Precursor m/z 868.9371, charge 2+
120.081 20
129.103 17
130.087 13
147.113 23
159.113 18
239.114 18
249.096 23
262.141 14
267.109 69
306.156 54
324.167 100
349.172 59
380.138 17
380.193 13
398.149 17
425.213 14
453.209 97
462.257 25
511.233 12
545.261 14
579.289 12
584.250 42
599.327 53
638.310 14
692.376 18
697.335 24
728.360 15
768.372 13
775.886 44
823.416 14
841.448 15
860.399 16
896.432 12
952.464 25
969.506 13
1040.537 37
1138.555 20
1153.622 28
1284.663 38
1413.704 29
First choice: SVHEMLAQLEHISDK
Match confidence: firm, 99%
Monoisotopic mass: 1735.8563 Da
Error: +1.9 ppm
Share of listed intensity explained: 82%
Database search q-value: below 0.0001
Neutral mass: 1735.860 Da
Residues the ladder does not order: S1-V2
Fragment assignments:
y1-H2O: 129.103
y1-NH3: 130.087
y1: 147.113
a2: 159.113
internal-HE-CO: 239.114
y2: 262.141
internal-HE: 267.109
b3-H2O: 306.156
b3: 324.167
y3: 349.172
internal-HEM-H2O: 380.138
internal-LEH: 380.193
internal-HEM: 398.149
a4: 425.213
b4: 453.209
y4: 462.257
internal-HEML: 511.233
b5: 584.250
b11 2+: 638.310
b6: 697.335
y6: 728.360
b7: 768.372
y13 2+: 775.886
y7: 841.448
b8: 896.432
y8: 969.506
y9: 1040.537
b10: 1138.555
y10: 1153.622
y11: 1284.663
y12: 1413.704

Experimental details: Species listed for the study: Caenorhabditis elegans and Homo sapiens. The enzyme used for digestion was trypsin. How were the spectra acquired? On Q Exactive HF, using HCD.